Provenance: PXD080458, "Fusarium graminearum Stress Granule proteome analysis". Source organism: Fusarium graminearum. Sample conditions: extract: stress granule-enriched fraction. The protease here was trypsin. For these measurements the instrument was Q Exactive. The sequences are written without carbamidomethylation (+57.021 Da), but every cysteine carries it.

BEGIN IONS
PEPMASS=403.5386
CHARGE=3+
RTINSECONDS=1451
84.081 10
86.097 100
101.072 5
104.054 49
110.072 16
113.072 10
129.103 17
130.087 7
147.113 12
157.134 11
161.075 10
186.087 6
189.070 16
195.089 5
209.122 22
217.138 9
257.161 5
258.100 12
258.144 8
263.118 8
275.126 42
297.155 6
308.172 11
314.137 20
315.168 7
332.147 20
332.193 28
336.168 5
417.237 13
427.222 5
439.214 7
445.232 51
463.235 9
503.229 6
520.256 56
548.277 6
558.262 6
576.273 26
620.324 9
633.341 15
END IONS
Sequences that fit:
1. HHGIMIGMGQK (99%)
Mods: none; Formula: C51H85N17O13S2; Calculated monoisotopic mass: 1207.5954 Da; Bonds covered: 8 of 10; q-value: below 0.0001; Protein's organism: Gibberella zeae; Residues whose order the peaks leave open: G9-Q10
Peak labels: 84.081 is Imm-K-17; 86.097 is Imm-L/I; 101.072 is Imm-Q; 104.054 is Imm-M; 110.072 is Imm-H; 129.103 is y1-18; 130.087 is y1-17; 147.113 is y1; 161.075 is internal-GM-28; 186.087 is internal-GQ; 189.070 is internal-GM; 195.089 is internal-HG; 257.161 is y2-18; 258.144 is y2-17; 275.126 is b2; 308.172 is internal-HGI; 314.137 is b3-18; 315.168 is y3-17; 332.147 is b3; 332.193 is y3; 417.237 is a4; 427.222 is b4-18; 439.214 is b8^2; 445.232 is b4; 463.235 is y4; 503.229 is y5-17; 520.256 is y5; 548.277 is a5; 558.262 is b5-18; 576.273 is b5; 633.341 is y6